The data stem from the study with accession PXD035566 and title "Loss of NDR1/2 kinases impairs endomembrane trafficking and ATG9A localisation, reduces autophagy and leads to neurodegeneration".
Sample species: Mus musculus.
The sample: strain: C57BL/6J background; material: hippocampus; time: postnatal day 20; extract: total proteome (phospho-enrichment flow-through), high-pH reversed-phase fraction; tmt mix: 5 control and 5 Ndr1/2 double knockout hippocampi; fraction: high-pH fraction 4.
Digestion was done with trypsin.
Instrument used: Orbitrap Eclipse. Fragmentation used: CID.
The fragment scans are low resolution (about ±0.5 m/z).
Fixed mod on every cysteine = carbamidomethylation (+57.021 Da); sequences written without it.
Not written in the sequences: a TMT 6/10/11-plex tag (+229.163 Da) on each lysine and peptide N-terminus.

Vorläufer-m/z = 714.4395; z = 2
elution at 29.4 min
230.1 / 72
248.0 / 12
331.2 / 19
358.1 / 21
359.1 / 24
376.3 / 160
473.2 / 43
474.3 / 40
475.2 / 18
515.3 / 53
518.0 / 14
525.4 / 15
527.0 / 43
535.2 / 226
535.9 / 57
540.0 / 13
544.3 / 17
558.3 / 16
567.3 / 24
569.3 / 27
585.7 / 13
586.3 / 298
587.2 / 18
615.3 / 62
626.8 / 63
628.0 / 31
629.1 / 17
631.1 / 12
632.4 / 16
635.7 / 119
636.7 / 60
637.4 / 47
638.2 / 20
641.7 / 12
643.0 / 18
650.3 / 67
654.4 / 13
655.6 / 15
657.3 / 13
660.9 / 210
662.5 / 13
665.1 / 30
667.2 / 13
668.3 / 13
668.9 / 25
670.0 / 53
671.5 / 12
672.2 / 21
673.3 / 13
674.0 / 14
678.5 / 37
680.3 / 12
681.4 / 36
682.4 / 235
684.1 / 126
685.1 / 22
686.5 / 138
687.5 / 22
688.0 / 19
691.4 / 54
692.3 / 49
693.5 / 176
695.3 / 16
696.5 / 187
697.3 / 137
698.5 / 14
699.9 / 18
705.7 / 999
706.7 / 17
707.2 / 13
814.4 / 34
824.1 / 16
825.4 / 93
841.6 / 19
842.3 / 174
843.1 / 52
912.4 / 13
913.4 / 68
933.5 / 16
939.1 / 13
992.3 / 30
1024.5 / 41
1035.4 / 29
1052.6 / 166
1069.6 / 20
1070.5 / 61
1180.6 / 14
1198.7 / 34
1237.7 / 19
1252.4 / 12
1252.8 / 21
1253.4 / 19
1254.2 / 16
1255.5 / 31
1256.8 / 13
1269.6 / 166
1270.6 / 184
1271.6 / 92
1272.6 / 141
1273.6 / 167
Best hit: ERAQQPLK [0.98]
Modifications: only the fixed ones
Calculated monoisotopic mass: 1426.8662 Da
Mass error: -1.2 ppm
Explained intensity: 40%
Observed mass: 1426.864 Da
Order not shown by the fragments: A3-L7
Peak assignments: y1+ = 376.3, b2+ = 515.3, y7++ = 535.2, b3+ or y3+ = 586.3, b4-H2O+ or y4-H2O+ = 696.5, parent-H2O++ = 705.7, a5+ = 814.4, b5-NH3+ or y5-NH3+ = 825.4, b5+ or y5+ = 842.3, y6+ = 913.4, a7+ = 1024.5, b7-NH3+ = 1035.4, b7+ = 1052.6, y7+ = 1069.6